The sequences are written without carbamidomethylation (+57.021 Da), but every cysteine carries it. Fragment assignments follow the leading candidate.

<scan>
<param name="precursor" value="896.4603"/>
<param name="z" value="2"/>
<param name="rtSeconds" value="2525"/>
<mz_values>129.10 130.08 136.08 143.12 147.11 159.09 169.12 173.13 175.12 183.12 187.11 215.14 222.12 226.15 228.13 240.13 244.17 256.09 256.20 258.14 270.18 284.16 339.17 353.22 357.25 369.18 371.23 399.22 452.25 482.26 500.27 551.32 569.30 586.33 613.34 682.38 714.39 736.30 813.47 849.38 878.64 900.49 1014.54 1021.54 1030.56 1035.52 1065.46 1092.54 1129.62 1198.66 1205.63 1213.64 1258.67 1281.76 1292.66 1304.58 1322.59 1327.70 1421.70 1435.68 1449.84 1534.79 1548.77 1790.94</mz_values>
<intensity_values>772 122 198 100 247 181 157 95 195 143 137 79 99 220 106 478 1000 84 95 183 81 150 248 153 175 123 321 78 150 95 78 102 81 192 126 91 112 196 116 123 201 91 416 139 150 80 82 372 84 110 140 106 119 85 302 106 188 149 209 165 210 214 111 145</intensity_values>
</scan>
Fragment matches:
mz,ion
147.11,y1 +K
244.17,y2 +P
357.25,y3 +L
1035.52,y8
1092.54,y9 +G
1205.63,y10 +L
1292.66,y11 +S
1421.70,y12 +E
1534.79,y13 +L
258.14,b2 +EK
371.23,b3 +L
500.27,b4 +E
1322.59,b11
1435.68,b12 +I
1548.77,b13 +L
129.10,y1-H2O
130.08,y1-NH3
226.15,y2-H2O
240.13,b2-H2O
353.22,b3-H2O
482.26,b4-H2O
569.30,b5-H2O
682.38,b6-H2O
1304.58,b11-H2O
Hits:
#1 EKLESLGCEFEILPK (0.99)
Molecular formula: C80H130N18O26S | Explained intensity: 52% | Cleavages seen: 10 of 14 | Observed mass: 1790.906 Da | Order taken from the database: E1-K2, C8-E11

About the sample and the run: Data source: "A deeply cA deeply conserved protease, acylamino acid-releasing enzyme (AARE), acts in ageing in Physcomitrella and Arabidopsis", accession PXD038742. Sample conditions: organism: Physcomitrella patens. The protease used was trypsin. Analysis was carried out on Q Exactive.